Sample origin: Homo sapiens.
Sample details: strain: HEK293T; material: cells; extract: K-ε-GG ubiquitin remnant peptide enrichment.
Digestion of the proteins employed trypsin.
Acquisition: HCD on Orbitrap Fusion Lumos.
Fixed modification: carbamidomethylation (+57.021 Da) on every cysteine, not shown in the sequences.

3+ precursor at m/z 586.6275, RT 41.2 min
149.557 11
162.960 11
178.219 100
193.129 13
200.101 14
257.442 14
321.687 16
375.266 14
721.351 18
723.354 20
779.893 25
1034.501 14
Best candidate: AQLGGPEAAK(+114.04)SDETAAK (50%); AQLGGPEAAKSDETAAK(+114.04) (10%)
Precursor neutral mass: 1756.861 Da
Fragment ions under the best match: 200.101 b_2; 723.354 y_14^2; 779.893 y_15^2; 1034.501 y_9